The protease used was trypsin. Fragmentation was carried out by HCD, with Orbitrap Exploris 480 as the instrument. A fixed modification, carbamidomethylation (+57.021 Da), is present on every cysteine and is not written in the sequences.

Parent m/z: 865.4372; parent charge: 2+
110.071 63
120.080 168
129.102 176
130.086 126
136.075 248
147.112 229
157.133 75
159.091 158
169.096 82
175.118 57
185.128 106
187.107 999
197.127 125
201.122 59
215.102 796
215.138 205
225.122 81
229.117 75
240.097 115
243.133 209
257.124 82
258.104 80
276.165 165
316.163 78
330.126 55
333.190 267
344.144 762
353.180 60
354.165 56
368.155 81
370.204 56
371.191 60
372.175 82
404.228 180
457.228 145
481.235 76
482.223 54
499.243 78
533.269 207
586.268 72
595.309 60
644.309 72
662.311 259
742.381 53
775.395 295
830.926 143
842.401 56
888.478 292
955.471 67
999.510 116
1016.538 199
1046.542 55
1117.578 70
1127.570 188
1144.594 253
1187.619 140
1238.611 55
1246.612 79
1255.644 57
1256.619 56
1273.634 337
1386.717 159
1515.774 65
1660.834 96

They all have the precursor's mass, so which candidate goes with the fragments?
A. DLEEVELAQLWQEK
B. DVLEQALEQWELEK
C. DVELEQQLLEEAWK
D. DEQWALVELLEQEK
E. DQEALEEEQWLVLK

Best fit: C

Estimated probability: 99%
Peak annotations:
mz,ion
187.107,a(2)+
215.102,b(2)+
344.144,b(3)+
1273.634,y(10)+
775.395,y(6)+
888.478,y(7)+
333.190,y(2)+
662.311,y(5)+
1144.594,y(9)+
147.112,y(1)+
243.133,int EL
533.269,y(4)+
215.138,int EL-CO
1016.538,y(8)+
1127.570,y(9)-NH3+
404.228,y(3)+
129.102,y(1)-H2O+
1386.717,y(11)+
159.091,immonium W
457.228,b(4)+
130.086,y(1)-NH3+
999.510,y(8)-NH3+
257.124,int QQ
372.175,int ELE
225.122,int EL-H2O
316.163,y(2)-NH3+
229.117,int VE
644.309,y(5)-H2O+
586.268,b(5)+
955.471,b(8)+
1515.774,y(12)+
353.180,int LEQ-H2O
371.191,int LEQ
201.122,int VE-CO
354.165,int ELE-H2O
1256.619,y(10)-NH3+
370.204,int QQL
330.126,int EEA